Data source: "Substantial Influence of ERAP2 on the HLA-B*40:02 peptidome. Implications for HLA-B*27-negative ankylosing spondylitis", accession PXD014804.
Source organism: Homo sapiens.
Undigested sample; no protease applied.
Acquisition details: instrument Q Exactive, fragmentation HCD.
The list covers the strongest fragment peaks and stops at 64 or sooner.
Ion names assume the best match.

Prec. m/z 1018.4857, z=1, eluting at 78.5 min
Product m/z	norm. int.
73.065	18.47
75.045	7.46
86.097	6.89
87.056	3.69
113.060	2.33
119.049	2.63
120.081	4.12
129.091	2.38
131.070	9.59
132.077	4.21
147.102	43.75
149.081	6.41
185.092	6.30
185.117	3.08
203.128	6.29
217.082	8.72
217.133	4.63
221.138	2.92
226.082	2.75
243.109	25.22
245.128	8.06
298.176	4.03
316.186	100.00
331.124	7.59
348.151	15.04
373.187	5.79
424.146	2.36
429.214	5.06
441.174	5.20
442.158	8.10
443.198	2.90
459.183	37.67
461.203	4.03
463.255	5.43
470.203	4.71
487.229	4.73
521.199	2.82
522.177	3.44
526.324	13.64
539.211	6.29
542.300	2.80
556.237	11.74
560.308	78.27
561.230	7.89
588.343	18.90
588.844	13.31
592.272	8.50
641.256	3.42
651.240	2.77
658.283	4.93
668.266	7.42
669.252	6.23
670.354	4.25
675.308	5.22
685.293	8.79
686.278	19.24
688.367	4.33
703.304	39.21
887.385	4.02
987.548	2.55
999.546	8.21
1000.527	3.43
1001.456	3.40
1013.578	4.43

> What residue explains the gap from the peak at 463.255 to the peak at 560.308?
Observed 97.053, residue mass 97.053, matched to proline (P).

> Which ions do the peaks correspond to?
86.097 is imm. L/I, 87.056 is imm. N, 120.081 is imm. F, 185.092 is int PS, 217.082 is b2, 217.133 is int PF-CO, 243.109 is int NQ, 245.128 is int PF, 298.176 is y3-H2O, 316.186 is y3, 331.124 is b3, 373.187 is int QPF, 429.214 is int PFPS, 441.174 is b4-H2O, 442.158 is b4-NH3, 459.183 is b4, 463.255 is y4, 487.229 is int NQPF, 539.211 is b5-NH3, 542.300 is y5-H2O, 556.237 is b5, 560.308 is y5, 670.354 is y6-H2O, 675.308 is a6, 685.293 is b6-H2O, 686.278 is b6-NH3, 688.367 is y6, 703.304 is b6, 887.385 is b8, 1001.456 is prec-NH3

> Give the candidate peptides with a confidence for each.
SENQPFPSL
Match probability: 0.99

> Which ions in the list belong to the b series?
b2, b3, b4, b5, b6 and b8.

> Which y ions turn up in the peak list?
y3, y4, y5 and y6.

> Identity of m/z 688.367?
m/z 688.367 is assigned as y6, that is, the last 6 residues (QPFPSL), charge 1+.

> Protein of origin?
Glycerophosphocholine phosphodiesterase GPCPD1 (GPCPD1, Q9NPB8), residues 433 to 441.